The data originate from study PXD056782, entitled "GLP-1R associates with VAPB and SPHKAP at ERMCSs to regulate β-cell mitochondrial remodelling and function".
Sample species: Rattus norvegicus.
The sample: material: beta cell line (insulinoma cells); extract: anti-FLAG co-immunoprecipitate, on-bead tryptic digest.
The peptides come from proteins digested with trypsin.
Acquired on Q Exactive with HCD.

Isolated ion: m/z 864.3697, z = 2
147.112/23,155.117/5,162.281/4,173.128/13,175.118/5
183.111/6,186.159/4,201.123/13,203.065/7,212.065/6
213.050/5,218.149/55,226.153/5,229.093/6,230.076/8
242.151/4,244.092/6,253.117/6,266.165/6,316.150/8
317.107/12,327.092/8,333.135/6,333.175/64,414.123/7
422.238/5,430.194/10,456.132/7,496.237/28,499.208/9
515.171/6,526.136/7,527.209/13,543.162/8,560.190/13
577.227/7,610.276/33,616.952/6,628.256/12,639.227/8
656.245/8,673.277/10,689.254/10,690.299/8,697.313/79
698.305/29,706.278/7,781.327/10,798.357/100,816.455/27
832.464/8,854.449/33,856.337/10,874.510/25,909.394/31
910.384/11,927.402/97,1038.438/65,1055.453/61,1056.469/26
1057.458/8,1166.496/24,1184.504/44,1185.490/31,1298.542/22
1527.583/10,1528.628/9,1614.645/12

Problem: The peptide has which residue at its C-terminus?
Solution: It is lysine (K).

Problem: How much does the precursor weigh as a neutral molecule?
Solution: The value is 1726.725 Da, the product of (m/z − 1.00728) and 2.

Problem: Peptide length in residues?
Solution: 15 amino acid residues.

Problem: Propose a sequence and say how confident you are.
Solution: ISDNNEQETSNYDAK - 0.99

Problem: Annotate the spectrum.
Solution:
147.112,y1
218.149,y2
333.175,y3
496.237,y4
610.276,y5
697.313,y6
798.357,y7
927.402,y8
1055.453,y9
1184.504,y10
1298.542,y11
1614.645,y14
201.123,b2
316.150,b3
430.194,b4
673.277,b6
781.327,y7-17
909.394,y8-18
910.384,y8-17
1038.438,y9-17
1166.496,y10-18
183.111,b2-18
527.209,b5-17
656.245,b6-17
173.128,a2
203.065,int. SD
229.093,int. NN
230.076,int. DN
244.092,int. NE
317.107,int. SDN